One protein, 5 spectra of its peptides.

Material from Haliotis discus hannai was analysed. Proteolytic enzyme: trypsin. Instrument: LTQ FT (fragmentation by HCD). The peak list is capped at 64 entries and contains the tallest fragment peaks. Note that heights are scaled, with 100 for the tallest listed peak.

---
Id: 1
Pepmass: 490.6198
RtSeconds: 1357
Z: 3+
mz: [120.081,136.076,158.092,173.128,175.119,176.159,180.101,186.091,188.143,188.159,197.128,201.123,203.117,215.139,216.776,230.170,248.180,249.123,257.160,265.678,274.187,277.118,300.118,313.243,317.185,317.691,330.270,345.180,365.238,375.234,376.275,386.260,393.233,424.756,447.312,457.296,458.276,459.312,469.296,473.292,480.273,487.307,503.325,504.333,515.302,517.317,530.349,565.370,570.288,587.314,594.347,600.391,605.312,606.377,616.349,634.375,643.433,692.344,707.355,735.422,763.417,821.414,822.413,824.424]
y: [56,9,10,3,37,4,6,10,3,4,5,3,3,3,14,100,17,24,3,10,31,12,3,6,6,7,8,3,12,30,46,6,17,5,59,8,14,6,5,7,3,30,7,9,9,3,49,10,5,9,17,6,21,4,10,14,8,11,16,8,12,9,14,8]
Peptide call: FEK[TMT6plex]ELM[Oxidation]AK[TMT6plex] - almost certain
Fragment ions: 120.081 [Imm-F] | 230.170 [intact tag] | 249.123 [a2+] | 277.118 [b2+] | 317.691 [b3++] | 376.275 [y1+] | 447.312 [y2+] | 530.349 [y3-CH4SO+] | 594.347 [y3+] | 600.391 [internal K[TMT6plex]EL] | 606.377 [a3+] | 616.349 [internal EK[TMT6plex]E] | 634.375 [b3+] | 643.433 [y4-CH4SO+] | 735.422 [parent++] | 763.417 [b4+]

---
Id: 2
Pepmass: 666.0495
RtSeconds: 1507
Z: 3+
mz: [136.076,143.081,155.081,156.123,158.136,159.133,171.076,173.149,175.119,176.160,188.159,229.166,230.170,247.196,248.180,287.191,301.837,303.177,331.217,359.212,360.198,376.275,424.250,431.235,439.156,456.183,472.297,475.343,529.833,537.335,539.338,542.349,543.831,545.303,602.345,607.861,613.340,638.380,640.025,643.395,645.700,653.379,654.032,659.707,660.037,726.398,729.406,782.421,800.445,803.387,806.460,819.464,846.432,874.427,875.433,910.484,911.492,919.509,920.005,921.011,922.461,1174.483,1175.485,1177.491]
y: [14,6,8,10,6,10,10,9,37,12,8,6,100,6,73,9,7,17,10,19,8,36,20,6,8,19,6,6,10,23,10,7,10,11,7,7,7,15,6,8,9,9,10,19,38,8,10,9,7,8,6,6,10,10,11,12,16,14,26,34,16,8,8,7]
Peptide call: [TMT6plex]-ELK[TMT6plex]QEQENYK[TMT6plex] - almost certain
Fragment ions: 136.076 [Imm-Y] | 230.170 [intact tag] | 331.217 [a1+] | 359.212 [b1+] | 376.275 [y1+] | 472.297 [b2+] | 539.338 [y2+] | 543.831 [b5++] | 607.861 [b6++] | 653.379 [y3+] | 660.037 [parent-H2O+++] | 729.406 [b8++] | 782.421 [y4+] | 819.464 [y9++] | 910.484 [y5+]

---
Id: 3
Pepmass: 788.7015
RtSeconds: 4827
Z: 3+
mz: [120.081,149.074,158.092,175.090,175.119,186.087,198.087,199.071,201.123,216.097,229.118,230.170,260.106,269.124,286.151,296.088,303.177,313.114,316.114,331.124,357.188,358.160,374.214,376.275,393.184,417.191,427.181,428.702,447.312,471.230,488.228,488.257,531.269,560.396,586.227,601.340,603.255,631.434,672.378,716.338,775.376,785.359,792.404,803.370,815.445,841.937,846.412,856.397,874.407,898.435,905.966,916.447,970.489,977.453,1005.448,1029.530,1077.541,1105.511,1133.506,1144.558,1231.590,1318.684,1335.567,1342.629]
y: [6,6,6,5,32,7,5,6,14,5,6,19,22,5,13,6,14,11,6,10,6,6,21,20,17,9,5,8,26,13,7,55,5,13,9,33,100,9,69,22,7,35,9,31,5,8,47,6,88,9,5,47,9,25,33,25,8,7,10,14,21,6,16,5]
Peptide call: RMEADISAMQSDLEDAINAQR - almost certain
Fragment ions: 158.092 [y1-NH3+] | 175.119 [y1+] | 186.087 [internal NA] | 198.087 [internal QS-H2O] | 201.123 [internal IS] | 216.097 [internal QS] | 229.118 [internal DI] | 260.106 [internal MQ] | 286.151 [y2-NH3+] | 303.177 [y2+] | 313.114 [internal QSD-H2O] | 316.114 [internal EAD] | 331.124 [internal QSD] | 357.188 [y3-NH3+] | 358.160 [internal DLE] | 374.214 [y3+] | 393.184 [b7-H2O++] | 417.191 [b3+] | 428.702 [b8-H2O++] | 471.230 [y4-NH3+] | 488.228 [b4+] | 488.257 [y4+] | 586.227 [b5-NH3+] | 601.340 [y5+] | 603.255 [b5+] | 672.378 [y6+] | 716.338 [b6+] | 775.376 [a7+] | 785.359 [b7-H2O+] | 803.370 [b7+] | 846.412 [a8+] | 856.397 [b8-H2O+] | 874.407 [b8+] | 898.435 [y8-H2O+] | 916.447 [y8+] | 977.453 [a9+] | 1005.448 [b9+] | 1029.530 [y9+] | 1105.511 [a10+] | 1133.506 [b10+] | 1144.558 [y10+] | 1231.590 [y11+] | 1335.567 [b12+] | 1342.629 [y12-NH3+]

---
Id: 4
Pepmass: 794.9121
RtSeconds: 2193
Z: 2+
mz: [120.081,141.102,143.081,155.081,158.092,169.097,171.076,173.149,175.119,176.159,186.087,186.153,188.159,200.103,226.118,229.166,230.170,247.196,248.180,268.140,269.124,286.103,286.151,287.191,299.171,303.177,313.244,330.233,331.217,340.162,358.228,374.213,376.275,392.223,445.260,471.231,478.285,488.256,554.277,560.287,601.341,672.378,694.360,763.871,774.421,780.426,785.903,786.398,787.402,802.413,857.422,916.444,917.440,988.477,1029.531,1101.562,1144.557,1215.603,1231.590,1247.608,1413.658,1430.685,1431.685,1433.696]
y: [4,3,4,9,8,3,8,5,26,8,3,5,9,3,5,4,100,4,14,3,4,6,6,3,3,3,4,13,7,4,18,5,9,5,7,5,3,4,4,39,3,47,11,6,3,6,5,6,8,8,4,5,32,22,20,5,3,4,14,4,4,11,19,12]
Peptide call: [TMT6plex]-QSDLEDAINAQR - almost certain
Fragment ions: 158.092 [y1-NH3+] | 175.119 [y1+] | 186.087 [internal NA] | 200.103 [internal AQ] | 230.170 [intact tag] | 286.151 [y2-NH3+] | 299.171 [internal AIN] | 303.177 [y2+] | 330.233 [a1+] | 358.228 [b1+] | 374.213 [y3+] | 445.260 [b2+] | 471.231 [y4-NH3+] | 488.256 [y4+] | 560.287 [b3+] | 601.341 [y5+] | 672.378 [y6+] | 774.421 [a5+] | 785.903 [parent-H2O++] | 786.398 [parent-NH3++] | 787.402 [y7+] | 802.413 [b5+] | 916.444 [y8+] | 917.440 [b6+] | 988.477 [b7+] | 1029.531 [y9+] | 1101.562 [b8+] | 1144.557 [y10+] | 1215.603 [b9+] | 1231.590 [y11+]

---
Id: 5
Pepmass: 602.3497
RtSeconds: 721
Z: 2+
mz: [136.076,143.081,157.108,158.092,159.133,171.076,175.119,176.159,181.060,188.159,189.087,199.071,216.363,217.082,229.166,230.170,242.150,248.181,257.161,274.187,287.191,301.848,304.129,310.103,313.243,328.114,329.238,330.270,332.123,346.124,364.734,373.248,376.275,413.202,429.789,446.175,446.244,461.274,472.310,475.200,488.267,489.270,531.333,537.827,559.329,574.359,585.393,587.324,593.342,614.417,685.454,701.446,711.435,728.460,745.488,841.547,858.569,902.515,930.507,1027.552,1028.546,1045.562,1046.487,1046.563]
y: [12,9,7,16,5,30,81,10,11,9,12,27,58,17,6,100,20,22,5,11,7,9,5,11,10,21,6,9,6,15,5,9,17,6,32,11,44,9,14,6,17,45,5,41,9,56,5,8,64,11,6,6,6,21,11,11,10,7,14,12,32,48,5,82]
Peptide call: ESELNK[TMT6plex]VR - almost certain
Fragment ions: 157.108 [y1-H2O+] | 158.092 [y1-NH3+] | 175.119 [y1+] | 189.087 [a2+] | 199.071 [b2-H2O+] | 217.082 [b2+] | 230.170 [intact tag] | 257.161 [y2-NH3+] | 274.187 [y2+] | 328.114 [b3-H2O+] | 346.124 [b3+] | 364.734 [y4-NH3++] | 373.248 [y4++] | 429.789 [y5++] | 537.827 [y7++] | 585.393 [internal LNK[TMT6plex]] | 593.342 [parent-H2O++] | 614.417 [y3-NH3+] | 728.460 [y4-NH3+] | 745.488 [y4+] | 841.547 [y5-NH3+] | 858.569 [y5+] | 902.515 [a6+] | 930.507 [b6+]

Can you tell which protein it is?
Paramyosin (A0A286QYA2).

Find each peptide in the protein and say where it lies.
ESELNKVR (90-97), FEKELMAK (297-304), RMEADISAMQSDLEDAINAQR (652-672), QSDLEDAINAQR (661-672), ELKQEQENYK (691-700).

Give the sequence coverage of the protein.
47 of 860 residues; coverage 5%.